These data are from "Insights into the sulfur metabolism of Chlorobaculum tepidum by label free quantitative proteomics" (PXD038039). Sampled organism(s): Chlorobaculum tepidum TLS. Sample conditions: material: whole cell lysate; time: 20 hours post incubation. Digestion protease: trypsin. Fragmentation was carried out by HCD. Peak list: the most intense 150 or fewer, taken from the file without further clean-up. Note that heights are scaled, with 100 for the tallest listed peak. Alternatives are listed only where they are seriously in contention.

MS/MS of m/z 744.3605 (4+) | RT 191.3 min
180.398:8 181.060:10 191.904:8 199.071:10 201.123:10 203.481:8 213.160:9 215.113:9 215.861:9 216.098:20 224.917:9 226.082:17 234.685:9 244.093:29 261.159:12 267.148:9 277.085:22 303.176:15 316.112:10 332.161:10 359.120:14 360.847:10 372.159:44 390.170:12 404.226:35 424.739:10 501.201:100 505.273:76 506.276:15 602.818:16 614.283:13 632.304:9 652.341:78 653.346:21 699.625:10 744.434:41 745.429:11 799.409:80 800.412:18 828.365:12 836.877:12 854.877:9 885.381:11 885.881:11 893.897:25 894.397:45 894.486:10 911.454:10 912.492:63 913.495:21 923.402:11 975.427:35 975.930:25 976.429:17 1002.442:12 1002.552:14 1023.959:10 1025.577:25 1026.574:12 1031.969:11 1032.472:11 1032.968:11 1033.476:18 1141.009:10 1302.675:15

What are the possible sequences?
1) NEDFIEHMFIASTHNYILFFTTAGR [99%]

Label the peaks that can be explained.
799.409  y7
652.341  y6
505.273  y5
912.492  y8
894.397  b15^2 13C
404.226  y4
975.427  b16^2
244.093  b2
893.897  b15^2
1025.577  y9
975.930  b16^2 13C
913.495  y8 13C
653.346  y6 13C
216.098  a2
1033.476  b17^2 13C3
800.412  y7 13C
226.082  b2-18
976.429  b16^2 13C2
303.176  y3
1302.675  y11
506.276  y5 13C
359.120  b3
261.159  int FI
1026.574  y9 13C
828.365  b14-17^2
836.877  b14^2
1031.969  b17^2
1032.472  b17^2 13C
885.381  b7
1032.968  b17^2 13C2
894.486  y8-18
215.113  y2-17

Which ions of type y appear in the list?
y3, y4, y5, y6, y7, y8, y9 and y11.

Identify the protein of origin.
DNA gyrase subunit A (gyrA, Q8KG27), residues 538 to 562.

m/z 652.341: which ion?
Identity of m/z 652.341: y6 - the last 6 residues (FTTAGR), charge 1+.